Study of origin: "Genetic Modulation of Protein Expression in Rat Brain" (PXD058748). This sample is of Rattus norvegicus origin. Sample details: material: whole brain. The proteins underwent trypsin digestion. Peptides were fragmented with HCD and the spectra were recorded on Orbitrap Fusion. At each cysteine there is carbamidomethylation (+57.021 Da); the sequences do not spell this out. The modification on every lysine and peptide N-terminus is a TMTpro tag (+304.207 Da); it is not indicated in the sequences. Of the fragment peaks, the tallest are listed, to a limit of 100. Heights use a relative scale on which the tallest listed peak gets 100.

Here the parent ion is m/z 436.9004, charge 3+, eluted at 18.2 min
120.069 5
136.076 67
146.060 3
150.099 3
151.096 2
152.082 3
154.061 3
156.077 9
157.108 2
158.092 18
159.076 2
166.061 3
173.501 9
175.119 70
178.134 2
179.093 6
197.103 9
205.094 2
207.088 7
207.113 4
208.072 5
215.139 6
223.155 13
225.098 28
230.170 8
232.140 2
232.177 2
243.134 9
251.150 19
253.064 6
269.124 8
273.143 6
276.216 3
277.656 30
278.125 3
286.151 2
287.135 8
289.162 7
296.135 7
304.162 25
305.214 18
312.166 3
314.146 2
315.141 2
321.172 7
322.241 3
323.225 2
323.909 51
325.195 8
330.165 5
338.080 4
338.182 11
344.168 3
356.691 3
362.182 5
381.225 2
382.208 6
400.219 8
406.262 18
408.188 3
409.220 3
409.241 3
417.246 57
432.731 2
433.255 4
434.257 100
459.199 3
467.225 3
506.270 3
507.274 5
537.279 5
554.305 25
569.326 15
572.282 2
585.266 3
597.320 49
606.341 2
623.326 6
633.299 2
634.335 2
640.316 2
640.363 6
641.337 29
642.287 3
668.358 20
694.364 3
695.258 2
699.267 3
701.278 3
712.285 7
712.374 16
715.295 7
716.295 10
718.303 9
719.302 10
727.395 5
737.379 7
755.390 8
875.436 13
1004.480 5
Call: EYASHLER
Confidence: secure
Modified residues: only the fixed ones | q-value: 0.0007 | Organism: Rattus norvegicus | Residues whose order the peaks leave open: none
Peak annotations:
* 136.08 = immonium Y
* 157.11 = y1-18
* 158.09 = y1-17
* 159.08 = internal AS
* 175.12 = y1
* 197.10 = internal SH-28
* 207.09 = internal SH-18
* 215.14 = internal LE-28
* 223.16 = internal HL-28
* 225.10 = internal SH
* 243.13 = internal LE
* 251.15 = internal HL
* 277.66 = y4(2+)
* 278.13 = internal ASH-18
* 286.15 = y2-18
* 287.14 = y2-17
* 296.14 = internal ASH
* 304.16 = y2
* 305.21 = cleaved tag
* 312.17 = y5-18(2+)
* 321.17 = y5(2+)
* 338.18 = internal SHL
* 356.69 = y6(2+)
* 400.22 = y3-17
* 406.26 = a1
* 409.22 = internal ASHL
* 417.25 = y3
* 434.26 = b1
* 459.20 = internal YASH
* 467.23 = internal SHLE
* 537.28 = y4-17
* 554.31 = y4
* 569.33 = a2
* 597.32 = b2
* 623.33 = y5-18
* 640.36 = a3
* 641.34 = y5
* 668.36 = b3
* 694.36 = y6-18
* 712.37 = y6
* 727.40 = a4
* 737.38 = b4-18
* 755.39 = b4
* 875.44 = y7